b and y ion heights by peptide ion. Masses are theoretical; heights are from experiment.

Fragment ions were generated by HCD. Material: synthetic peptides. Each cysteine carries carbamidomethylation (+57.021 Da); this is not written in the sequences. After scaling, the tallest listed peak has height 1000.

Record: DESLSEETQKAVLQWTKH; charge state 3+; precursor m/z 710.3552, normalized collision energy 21
156.0768(450) = y1
245.0768(382) = b2
332.1089(181) = b3
406.7243(62) = y6(2+)
445.1929(46) = b4
532.2249(69) = b5
571.2987(95) = y4
574.2593(52) = b10(2+)
609.7779(134) = b11(2+)
659.3121(127) = b12(2+)
699.3573(144) = y5
715.8541(61) = b13(2+)
734.8990(191) = y12(2+)
799.4203(224) = y13(2+)
812.4413(107) = y6
842.9363(1000) = y14(2+)
899.4783(371) = y15(2+)
942.9943(834) = y16(2+)
987.4944(69) = b17(2+)

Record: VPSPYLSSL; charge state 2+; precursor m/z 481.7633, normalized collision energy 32
132.1019(1000) = y1
197.1284(163) = b2
219.1339(946) = y2
284.1605(137) = b3
306.1660(74) = y3
381.2133(71) = b4
544.2766(460) = b5
657.3607(244) = b6
744.3926(50) = b7

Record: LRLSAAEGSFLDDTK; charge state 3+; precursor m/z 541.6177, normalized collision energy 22
147.1128(135) = y1
248.1605(229) = y2
306.6950(168) = b6(2+)
363.1874(89) = y3
369.6871(281) = y6(2+)
371.2163(312) = b7(2+)
399.7271(254) = b8(2+)
441.7138(142) = y8(2+)
443.2431(222) = b9(2+)
478.2144(447) = y4
506.2351(85) = y9(2+)
516.7773(95) = b10(2+)
591.2985(1000) = y5
612.3828(469) = b6
688.3463(82) = b13(2+)
738.3668(663) = y6
741.4254(394) = b7
798.4468(231) = b8
825.3989(171) = y7
882.4203(527) = y8
885.4789(174) = b9
1032.5472(81) = b10

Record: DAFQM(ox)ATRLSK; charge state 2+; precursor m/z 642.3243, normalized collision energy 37
147.1128(271) = y1
187.0713(632) = b2
234.1448(360) = y2
334.1397(398) = b3
338.2110(13) = y6(2+)
347.2289(131) = y3
411.7287(41) = y7(2+)
462.1983(122) = b4
469.2134(40) = b8(2+)
475.7580(112) = y8(2+)
503.3300(220) = y4
549.2922(223) = y9(2+)
584.8108(40) = y10(2+)
604.3777(406) = y5
609.2337(36) = b5
675.4148(1000) = y6
680.2708(10) = b6
822.4502(740) = y7
937.4196(76) = b8
950.5088(258) = y8
1050.5037(15) = b9
1097.5771(56) = y9
1137.5358(28) = b10

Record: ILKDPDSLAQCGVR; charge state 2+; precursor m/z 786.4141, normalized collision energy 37
175.1190(81) = y1
227.1754(43) = b2
274.1874(4) = y2
331.2088(34) = y3
355.2704(16) = b3
385.2082(57) = b7(2+)
470.2973(153) = b4
491.2395(42) = y4
551.7691(41) = y10(2+)
609.2826(5) = y11(2+)
619.2980(57) = y5
673.3301(54) = y12(2+)
690.3351(131) = y6
729.8721(4) = y13(2+)
803.4193(57) = y7
890.4512(370) = y8
1005.4782(91) = y9
1102.5310(1000) = y10
1217.5579(215) = y11
1345.6528(65) = y12
1458.7369(6) = y13

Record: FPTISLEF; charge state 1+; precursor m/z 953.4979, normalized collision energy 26
166.0863(5) = y1
245.1284(116) = b2
295.1288(50) = y2
346.1761(298) = b3
408.2129(31) = y3
459.2602(405) = b4
495.2449(47) = y4
546.2922(419) = b5
608.3290(106) = y5
659.3763(503) = b6
709.3767(29) = y6
788.4189(1000) = b7
806.4294(207) = y7

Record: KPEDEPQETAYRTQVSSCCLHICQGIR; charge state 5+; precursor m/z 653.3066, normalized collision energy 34
175.1190(266) = y1
226.1550(105) = b2
288.2030(27) = y2
345.2245(72) = y3
348.6636(40) = b6(2+)
355.1976(68) = b3
386.1953(25) = y9(3+)
412.6929(29) = b7(2+)
442.2320(261) = y7(2+)
470.2245(190) = b4
473.2831(55) = y4
477.2142(41) = b8(2+)
498.7740(64) = y8(2+)
578.7893(93) = y9(2+)
599.2672(1000) = b5
633.3137(481) = y5
658.8047(91) = y10(2+)
696.3199(101) = b6
702.3207(113) = y11(2+)
713.3399(370) = y17(3+)
737.0190(283) = y18(3+)
745.8367(170) = y12(2+)
746.3978(425) = y6
770.7015(405) = y19(3+)
795.3709(61) = y13(2+)
813.7157(265) = y20(3+)
824.3785(157) = b7
877.4040(42) = b22(3+)
883.4567(391) = y7
909.9240(33) = y15(2+)
953.4211(50) = b8
996.5408(89) = y8
1156.5714(55) = y9

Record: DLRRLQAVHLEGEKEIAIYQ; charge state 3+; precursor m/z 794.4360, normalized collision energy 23
147.0764(1000) = y1
229.1183(45) = b2
310.1397(784) = y2
423.2238(101) = y3
476.7880(48) = b8(2+)
545.3174(86) = b9(2+)
601.8594(115) = b10(2+)
666.3807(190) = b11(2+)
715.3698(67) = y12(2+)
759.4128(132) = b13(2+)
823.4603(70) = b14(2+)
887.9816(132) = b15(2+)
944.5236(248) = b16(2+)
980.0422(419) = b17(2+)
1036.5842(979) = b18(2+)
1118.1158(386) = b19(2+)

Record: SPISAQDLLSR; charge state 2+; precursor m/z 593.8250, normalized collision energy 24
175.1190(93) = y1
185.0921(276) = b2
262.1510(105) = y2
298.1761(320) = b3
375.2350(65) = y3
385.2082(145) = b4
456.2453(72) = b5
488.3191(69) = y4
501.7826(153) = y9(2+)
550.3090(284) = y10(2+)
584.3038(120) = b6
603.3461(147) = y5
699.3308(62) = b7
731.4046(301) = y6
802.4418(348) = y7
889.4738(1000) = y8
1002.5579(243) = y9

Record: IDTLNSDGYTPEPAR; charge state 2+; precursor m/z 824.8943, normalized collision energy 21
175.1190(66) = y1
229.1183(73) = b2
246.1561(14) = y2
330.1660(268) = b3
343.2088(440) = y3
443.2500(139) = b4
472.2514(38) = y4
546.7515(6) = y10(2+)
557.2930(161) = b5
569.3042(1000) = y5
603.7729(32) = y11(2+)
644.3250(73) = b6
660.3149(121) = y12(2+)
670.3519(746) = y6
710.8388(265) = y13(2+)
759.3519(177) = b7
768.3522(42) = y14(2+)
816.3734(952) = b8
833.4152(109) = y7
890.4366(302) = y8
979.4367(204) = b9
1005.4636(261) = y9
1080.4844(243) = b10
1092.4956(372) = y10
1177.5371(6) = b11
1206.5386(427) = y11
1306.5797(110) = b12
1319.6227(66) = y12
1403.6326(7) = b13
1420.6703(26) = y13
1474.6697(16) = b14
1535.6973(18) = y14

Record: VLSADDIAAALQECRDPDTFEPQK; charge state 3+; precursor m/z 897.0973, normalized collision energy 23
147.1128(59) = y1
213.1598(581) = b2
300.1918(124) = b3
372.2242(186) = y3
486.2558(145) = b5
601.2828(72) = b6
749.3828(87) = y6
761.3356(78) = y12(2+)
864.4098(127) = y7
864.9147(103) = b16(2+)
917.4254(244) = y15(2+)
952.9440(338) = y16(2+)
961.4625(112) = y8
988.4625(575) = y17(2+)
1045.0046(140) = y18(2+)
1102.5181(117) = y19(2+)
1160.0315(305) = y20(2+)
1195.5500(245) = y21(2+)
1239.0660(1000) = y22(2+)
1295.6082(127) = y23(2+)
1297.6635(97) = b13

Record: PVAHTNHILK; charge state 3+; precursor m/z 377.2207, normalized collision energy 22
147.1128(418) = y1
197.1284(189) = b2
203.1159(105) = b4(2+)
253.6397(44) = b5(2+)
255.6736(81) = y4(2+)
260.1969(157) = y2
268.1656(31) = b3
310.6612(85) = b6(2+)
312.6950(25) = y5(2+)
363.2189(193) = y6(2+)
373.2809(80) = y3
379.1906(618) = b7(2+)
405.2245(96) = b4
431.7483(238) = y7(2+)
435.7327(674) = b8(2+)
467.2669(1000) = y8(2+)
492.2747(326) = b9(2+)
510.3398(80) = y4
516.8011(866) = y9(2+)
620.3151(35) = b6
624.3828(81) = y5
725.4304(154) = y6
757.3740(208) = b7

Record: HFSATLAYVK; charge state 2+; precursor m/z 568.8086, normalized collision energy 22
147.1128(171) = y1
246.1812(119) = y2
285.1346(1000) = b2
364.6899(62) = b7(2+)
372.1666(52) = b3
409.2445(70) = y3
443.2037(25) = b4
446.2216(95) = b8(2+)
480.2816(36) = y4
495.7558(44) = b9(2+)
500.2791(31) = y9(2+)
544.2514(16) = b5
593.3657(20) = y5
657.3355(32) = b6
694.4134(40) = y6
728.3726(123) = b7
765.4505(71) = y7
852.4825(820) = y8
891.4359(159) = b8
990.5043(128) = b9
999.5510(402) = y9